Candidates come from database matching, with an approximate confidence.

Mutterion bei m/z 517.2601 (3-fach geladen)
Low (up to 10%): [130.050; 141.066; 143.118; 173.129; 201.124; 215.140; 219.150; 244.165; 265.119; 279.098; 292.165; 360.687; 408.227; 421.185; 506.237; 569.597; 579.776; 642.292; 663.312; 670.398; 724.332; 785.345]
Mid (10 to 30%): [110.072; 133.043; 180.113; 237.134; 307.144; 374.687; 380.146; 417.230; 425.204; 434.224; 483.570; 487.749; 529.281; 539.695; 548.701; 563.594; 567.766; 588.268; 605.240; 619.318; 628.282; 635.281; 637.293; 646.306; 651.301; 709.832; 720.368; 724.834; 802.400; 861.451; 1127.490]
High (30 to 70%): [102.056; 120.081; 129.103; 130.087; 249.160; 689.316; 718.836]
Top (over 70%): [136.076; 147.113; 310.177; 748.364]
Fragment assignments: 102.056 (imm. E), 129.103 (y1-H2O+), 130.087 (y1-NH3+), 136.076 (imm. Y), 147.113 (y1+), 215.140 (internal LT), 249.160 (a2+), 265.119 (internal TY), 279.098 (internal YD), 292.165 (y2-H2O+), 310.177 (y2+), 374.687 (b6++), 380.146 (internal TYD), 425.204 (y3+), 506.237 (internal YRGE), 588.268 (y4+), 619.318 (b5+), 689.316 (y5+), 709.832 (y11-H2O++), 718.836 (y11++), 720.368 (a6+), 748.364 (b6+), 802.400 (y6+), 861.451 (b7+)
Top candidate: IYRGEELTYDYK
Estimated confidence: near certain, 99%
Alternatives: n/a
Theoretical neutral mass: 1548.7460 Da | Mass error: +8.0 ppm | Protein: Histone-lysine N-methyltransferase 2A (KMT2A, Q03164) | Location: 3934-3945 | Organism: Homo sapiens

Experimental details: Material from Homo sapiens was analysed. Conditions of this sample: material: colorectal tissue, microdissected cells (FFPE); clinical group: cancer. The proteins underwent trypsin digestion. The spectra were recorded with HCD fragmentation.